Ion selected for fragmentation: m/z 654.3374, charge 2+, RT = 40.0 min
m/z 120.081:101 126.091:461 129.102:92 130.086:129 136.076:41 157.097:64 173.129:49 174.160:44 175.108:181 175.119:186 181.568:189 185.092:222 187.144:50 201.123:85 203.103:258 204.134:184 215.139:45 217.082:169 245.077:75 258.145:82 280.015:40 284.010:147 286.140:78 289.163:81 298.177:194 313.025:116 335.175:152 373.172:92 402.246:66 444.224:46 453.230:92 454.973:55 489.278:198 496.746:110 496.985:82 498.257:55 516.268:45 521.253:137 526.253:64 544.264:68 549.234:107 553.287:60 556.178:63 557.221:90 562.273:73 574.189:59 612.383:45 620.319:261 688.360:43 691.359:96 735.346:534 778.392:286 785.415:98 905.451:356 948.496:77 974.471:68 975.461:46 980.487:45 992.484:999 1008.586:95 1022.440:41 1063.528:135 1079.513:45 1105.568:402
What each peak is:
Imm-K(ac)-17 126.091
internal-LS-28 173.129
a2 175.108
y1 175.119
b2-18 185.092
internal-TL-28 187.144
internal-LS 201.123
b2 203.103
internal-TL 215.139
internal-SK[Acetyl] 258.145
internal-K[Acetyl]D 286.140
y2 289.163
b3-18 298.177
internal-SK[Acetyl]D 373.172
y3 402.246
y7-18^2 444.224
y7^2 453.230
y4 489.278
y8^2 496.746
y9^2 553.287
y5 620.319
y6 735.346
y7 905.451
y8-18 974.471
y8-17 975.461
y8 992.484
y9 1105.568
Rank 1: TTLSK[Acetyl]DMSLNR
Estimated confidence: 99%
Mods: acetylation on K5
Calculated mass: 1306.6551 Da
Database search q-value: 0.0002
Source protein: Protein DOP1 (DOP1, Q03921)
Position in protein: 335-345
Observed mass: 1306.660 Da
Order taken from the database: none

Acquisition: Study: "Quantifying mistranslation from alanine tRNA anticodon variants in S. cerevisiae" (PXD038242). The sample was sourced from Saccharomyces cerevisiae. Conditions of this sample: material: cells; medium: medium lacking leucine and uracil. The proteins had been digested by trypsin. For these measurements the instrument was Orbitrap Eclipse and fragmentation was done by HCD.